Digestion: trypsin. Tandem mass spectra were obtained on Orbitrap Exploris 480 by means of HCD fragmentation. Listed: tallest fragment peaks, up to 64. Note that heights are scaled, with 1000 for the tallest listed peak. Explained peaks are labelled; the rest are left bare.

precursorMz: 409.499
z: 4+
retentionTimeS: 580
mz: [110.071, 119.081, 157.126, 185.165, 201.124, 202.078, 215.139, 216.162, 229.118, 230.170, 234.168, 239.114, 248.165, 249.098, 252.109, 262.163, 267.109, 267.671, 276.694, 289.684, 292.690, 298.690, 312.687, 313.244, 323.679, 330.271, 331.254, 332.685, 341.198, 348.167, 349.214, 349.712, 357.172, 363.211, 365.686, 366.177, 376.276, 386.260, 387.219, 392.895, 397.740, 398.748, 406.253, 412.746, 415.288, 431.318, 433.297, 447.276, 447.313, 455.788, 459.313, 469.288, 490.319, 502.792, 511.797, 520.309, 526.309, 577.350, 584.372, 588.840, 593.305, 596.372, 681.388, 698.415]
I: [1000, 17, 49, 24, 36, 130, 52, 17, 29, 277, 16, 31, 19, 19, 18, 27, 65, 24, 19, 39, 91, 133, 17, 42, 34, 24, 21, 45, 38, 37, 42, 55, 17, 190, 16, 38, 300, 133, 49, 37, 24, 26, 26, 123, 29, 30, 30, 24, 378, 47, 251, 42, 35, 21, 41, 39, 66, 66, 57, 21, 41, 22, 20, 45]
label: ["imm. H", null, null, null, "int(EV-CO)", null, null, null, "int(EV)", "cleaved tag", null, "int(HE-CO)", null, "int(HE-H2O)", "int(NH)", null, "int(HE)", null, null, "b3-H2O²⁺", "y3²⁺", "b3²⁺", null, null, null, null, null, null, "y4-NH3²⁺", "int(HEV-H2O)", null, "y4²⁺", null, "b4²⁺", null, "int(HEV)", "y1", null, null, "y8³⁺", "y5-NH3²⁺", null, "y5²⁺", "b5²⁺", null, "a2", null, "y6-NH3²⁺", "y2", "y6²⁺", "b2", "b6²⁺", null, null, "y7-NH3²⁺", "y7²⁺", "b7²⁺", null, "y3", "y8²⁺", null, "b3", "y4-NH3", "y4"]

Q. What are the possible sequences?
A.
1. TK[+229.1629]HEVINHAK[+229.1629] | 0.99

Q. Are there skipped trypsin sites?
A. Yes, 1; the enzyme did not cut after K2.

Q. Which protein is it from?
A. CT398-like coiled coil hairpin domain-containing protein (EG352_21950, A0A1Z3VYE5, Chryseobacterium indologenes), residues 70 to 79; number of other genes with the same peptide: 3.

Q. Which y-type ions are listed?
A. y1, y2, y3, y4, y5, y6, y7 and y8.

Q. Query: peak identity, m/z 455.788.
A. At m/z 455.788 the ion is y6²⁺, which denotes the last 6 residues (VINHAK), charge 2+.